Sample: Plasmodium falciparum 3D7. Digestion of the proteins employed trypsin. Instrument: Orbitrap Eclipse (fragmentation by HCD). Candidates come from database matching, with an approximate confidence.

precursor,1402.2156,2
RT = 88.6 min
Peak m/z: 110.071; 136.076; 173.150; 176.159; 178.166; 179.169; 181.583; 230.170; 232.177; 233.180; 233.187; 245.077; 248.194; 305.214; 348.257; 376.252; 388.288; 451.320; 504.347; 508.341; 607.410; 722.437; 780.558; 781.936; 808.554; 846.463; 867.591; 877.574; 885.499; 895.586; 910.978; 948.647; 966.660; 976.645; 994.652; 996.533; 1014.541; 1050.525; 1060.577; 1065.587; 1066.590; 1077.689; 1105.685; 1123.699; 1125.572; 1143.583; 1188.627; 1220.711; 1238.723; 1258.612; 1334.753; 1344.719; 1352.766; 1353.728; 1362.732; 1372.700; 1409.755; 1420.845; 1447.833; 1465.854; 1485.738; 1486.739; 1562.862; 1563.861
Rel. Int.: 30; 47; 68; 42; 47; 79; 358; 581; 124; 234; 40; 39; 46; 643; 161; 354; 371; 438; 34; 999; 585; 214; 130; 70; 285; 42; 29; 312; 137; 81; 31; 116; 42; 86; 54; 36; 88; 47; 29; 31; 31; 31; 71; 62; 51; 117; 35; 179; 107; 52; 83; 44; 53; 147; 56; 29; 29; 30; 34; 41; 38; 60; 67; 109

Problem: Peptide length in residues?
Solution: Length: 16 residues.

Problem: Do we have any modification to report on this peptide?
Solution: Yes, modified as follows: a TMTpro tag on the N-terminus, a TMTpro tag on K2, phosphorylation on S3 and a TMTpro tag on K16.

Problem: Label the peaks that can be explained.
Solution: 136.076 is immonium Y, 245.077 is internal ED, 305.214 is whole tag, 348.257 is a1, 376.252 is b1, 451.320 is y1, 508.341 is y2, 607.410 is y3, 722.437 is y4, 780.558 is a2, 781.936 is b9-H3PO4^2, 808.554 is b2, 846.463 is b10-H3PO4^2, 877.574 is b3-H3PO4, 885.499 is y5, 910.978 is b11-H3PO4^2, 976.645 is b4-H3PO4, 996.533 is y6-H2O, 1014.541 is y6, 1105.685 is b5-H3PO4, 1125.572 is y7-H2O, 1143.583 is y7, 1220.711 is b6-H3PO4, 1258.612 is y8, 1334.753 is b7-H3PO4, 1447.833 is b8-H3PO4, 1485.738 is y10, 1486.739 is y10+i, 1562.862 is b9-H3PO4, 1563.861 is b9-H3PO4+i

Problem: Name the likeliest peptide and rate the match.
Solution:
#1 [+304.2071]-AK[+304.2071]S[+79.9663]VEDNLDEEYDVGK[+304.2071], probability 0.99

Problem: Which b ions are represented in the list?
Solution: b1 and b2.

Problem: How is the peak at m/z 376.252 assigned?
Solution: The peak at m/z 376.252 belongs to b1, i.e. the first residue (A), charge 1+.

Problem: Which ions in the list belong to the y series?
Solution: y1, y2, y3, y4, y5, y6, y7, y8 and y10.